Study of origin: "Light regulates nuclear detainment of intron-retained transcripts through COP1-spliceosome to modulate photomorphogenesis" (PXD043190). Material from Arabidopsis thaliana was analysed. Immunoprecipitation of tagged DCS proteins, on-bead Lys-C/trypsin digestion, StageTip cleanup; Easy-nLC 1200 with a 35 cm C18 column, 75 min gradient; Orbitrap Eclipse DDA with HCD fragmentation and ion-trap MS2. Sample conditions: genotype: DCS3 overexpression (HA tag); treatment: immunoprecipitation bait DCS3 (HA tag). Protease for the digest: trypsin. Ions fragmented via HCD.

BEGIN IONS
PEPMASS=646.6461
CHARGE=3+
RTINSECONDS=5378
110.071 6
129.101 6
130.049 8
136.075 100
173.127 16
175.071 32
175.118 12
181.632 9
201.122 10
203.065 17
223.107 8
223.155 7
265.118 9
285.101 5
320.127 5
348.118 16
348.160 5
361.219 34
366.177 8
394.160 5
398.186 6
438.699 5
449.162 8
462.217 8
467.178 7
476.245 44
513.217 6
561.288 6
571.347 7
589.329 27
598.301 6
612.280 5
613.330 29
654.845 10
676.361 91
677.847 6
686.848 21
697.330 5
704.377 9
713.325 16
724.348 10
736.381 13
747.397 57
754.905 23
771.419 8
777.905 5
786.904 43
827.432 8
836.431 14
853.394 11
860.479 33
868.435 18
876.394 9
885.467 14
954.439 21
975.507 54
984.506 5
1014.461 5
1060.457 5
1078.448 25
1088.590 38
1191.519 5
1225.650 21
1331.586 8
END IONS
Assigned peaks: H immonium at 110.07 | Y immonium at 136.08 | int TV-CO at 173.13 | a2+ at 175.07 | y1+ at 175.12 | int TV at 201.12 | b2+ at 203.07 | int YT at 265.12 | int M[+15.9949]H at 285.10 | b3-H2O+ at 348.12 | int TVM[+15.9949] at 348.16 | y3+ at 361.22 | int HLD at 366.18 | int M[+15.9949]HL at 398.19 | b4-H2O+ at 449.16 | b4+ at 467.18 | y4+ at 476.25 | y5+ at 589.33 | y11++ at 613.33 | y12-CH4SO++ at 654.85 | y6+ at 676.36 | y12-H2O++ at 677.85 | y12++ at 686.85 | y13-CH4SO++ at 704.38 | y13++ at 736.38 | y7+ at 747.40 | y14-CH4SO++ at 754.91 | y14-H2O++ at 777.91 | y14++ at 786.90 | y15-CH4SO++ at 836.43 | y8+ at 860.48 | y15++ at 868.44 | y9+ at 975.51 | b9+ at 1078.45 | y10+ at 1088.59 | y11+ at 1225.65 | b12-H2O+ at 1331.59
Shortlist:
1. DSYTVM[+15.9949]HLDLASLDSVR (99%)
Calculated monoisotopic mass: 1936.9200 Da
Mass error: -1.8 ppm
Share of listed intensity explained: 81%
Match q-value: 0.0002
Residues whose order the peaks leave open: D1-S2, S15-V16